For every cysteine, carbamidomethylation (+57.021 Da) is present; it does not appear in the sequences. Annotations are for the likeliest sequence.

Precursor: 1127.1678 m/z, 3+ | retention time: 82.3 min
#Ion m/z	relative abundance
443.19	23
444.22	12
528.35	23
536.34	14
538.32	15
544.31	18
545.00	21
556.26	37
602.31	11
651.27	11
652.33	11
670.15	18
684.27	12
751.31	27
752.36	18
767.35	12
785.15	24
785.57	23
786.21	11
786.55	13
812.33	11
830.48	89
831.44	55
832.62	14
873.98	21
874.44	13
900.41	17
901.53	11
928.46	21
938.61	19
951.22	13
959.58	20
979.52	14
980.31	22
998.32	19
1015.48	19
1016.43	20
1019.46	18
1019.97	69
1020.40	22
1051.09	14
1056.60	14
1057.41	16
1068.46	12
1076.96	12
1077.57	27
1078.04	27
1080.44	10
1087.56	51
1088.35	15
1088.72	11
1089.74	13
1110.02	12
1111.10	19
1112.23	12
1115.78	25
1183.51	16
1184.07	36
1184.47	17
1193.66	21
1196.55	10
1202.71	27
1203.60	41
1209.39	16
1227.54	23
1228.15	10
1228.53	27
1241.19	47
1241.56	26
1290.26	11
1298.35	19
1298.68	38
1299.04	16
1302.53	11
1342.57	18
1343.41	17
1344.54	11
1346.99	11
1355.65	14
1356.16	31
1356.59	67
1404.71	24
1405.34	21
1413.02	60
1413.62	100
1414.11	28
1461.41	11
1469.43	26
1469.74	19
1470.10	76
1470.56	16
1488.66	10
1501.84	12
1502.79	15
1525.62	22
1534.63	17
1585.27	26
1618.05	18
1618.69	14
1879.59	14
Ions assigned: 443.19 [b4]; 538.32 [b5-H2O]; 556.26 [b5]; 652.33 [b6-H2O]; 767.35 [b7-H2O]; 785.15 [b7]; 830.48 [y7]; 831.44 [y7 isotope]; 900.41 [b8]; 901.53 [b8 isotope]; 998.32 [b9-NH3]; 1015.48 [b9]; 1019.97 [y17++]; 1076.96 [y18++]; 1087.56 [y9]; 1089.74 [b19++]; 1202.71 [y10]; 1227.54 [b11]; 1298.35 [y22++]; 1342.57 [b12]; 1343.41 [b12 isotope]; 1355.65 [y23++ or y12-NH3]; 1413.02 [y24++]; 1469.43 [y25++]; 1501.84 [y13]
Peptide call: PDTELNDDDLVDYEEDEAVDEKPSEEIKK, 90%
Mods: none
Calculated monoisotopic mass: 3378.4998 Da
Precursor error: -5.4 ppm
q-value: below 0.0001
From protein: RNA helicase (AB1Y20_005435, A0AB34J456)
Protein positions: 2-30
Organism: Prymnesium parvum
Measured neutral mass: 3378.482 Da

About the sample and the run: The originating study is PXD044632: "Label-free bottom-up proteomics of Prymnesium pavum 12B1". Taxon: Prymnesium parvum. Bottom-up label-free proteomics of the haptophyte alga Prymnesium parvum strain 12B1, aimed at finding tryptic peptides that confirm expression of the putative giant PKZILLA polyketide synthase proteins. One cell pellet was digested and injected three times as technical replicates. Experimental condition: strain: 12B1; material: lyophilized cell pellet; extract: tryptic peptides (urea/SDS lysate). The protease used was trypsin. The instrument was Orbitrap Fusion, and the fragmentation method was CID. Expect fragment mass errors of up to 0.5 m/z.